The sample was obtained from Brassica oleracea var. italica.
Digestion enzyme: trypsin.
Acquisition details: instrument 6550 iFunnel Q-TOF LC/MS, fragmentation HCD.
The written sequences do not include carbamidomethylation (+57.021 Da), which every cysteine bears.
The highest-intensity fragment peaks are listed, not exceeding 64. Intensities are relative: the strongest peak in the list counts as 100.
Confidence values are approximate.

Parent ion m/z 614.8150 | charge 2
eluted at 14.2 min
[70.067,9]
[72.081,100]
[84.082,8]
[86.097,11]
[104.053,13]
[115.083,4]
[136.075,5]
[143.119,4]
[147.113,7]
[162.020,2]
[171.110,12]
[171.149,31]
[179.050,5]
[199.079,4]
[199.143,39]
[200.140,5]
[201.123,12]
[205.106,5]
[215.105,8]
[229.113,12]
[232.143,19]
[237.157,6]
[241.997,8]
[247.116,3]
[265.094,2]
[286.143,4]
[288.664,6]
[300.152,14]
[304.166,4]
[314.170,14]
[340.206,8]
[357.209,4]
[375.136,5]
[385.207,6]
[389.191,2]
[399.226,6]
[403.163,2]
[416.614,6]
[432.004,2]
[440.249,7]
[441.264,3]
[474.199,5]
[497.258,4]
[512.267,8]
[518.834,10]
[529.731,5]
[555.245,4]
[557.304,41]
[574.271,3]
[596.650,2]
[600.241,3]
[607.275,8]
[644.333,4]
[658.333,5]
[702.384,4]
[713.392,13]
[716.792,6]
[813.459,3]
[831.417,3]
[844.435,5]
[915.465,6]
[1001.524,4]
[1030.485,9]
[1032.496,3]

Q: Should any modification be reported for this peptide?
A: No, there is none to report.

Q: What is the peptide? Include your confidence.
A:
* VVDAMGVPIDGR [99%]

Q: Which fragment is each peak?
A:
70.07 imm(P)
72.08 imm(V)
86.10 imm(L/I)
104.05 imm(M)
171.15 a2
199.14 b2
232.14 y2
314.17 b3
375.14 internal DAMG
385.21 b4
557.30 y5
713.39 y7
844.44 y8
915.47 y9
1030.49 y10

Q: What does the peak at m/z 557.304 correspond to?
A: That peak, m/z 557.304, is y5: the last 5 residues (PIDGR), charge 1+.

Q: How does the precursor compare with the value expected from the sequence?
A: Calc. m/z 614.8214, error -10.3 ppm.

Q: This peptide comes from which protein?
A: ATP synthase subunit alpha (BOLC4T23499H, A0A3P6C9T6), residues 109 to 120 (other genes whose proteins hold it: 2).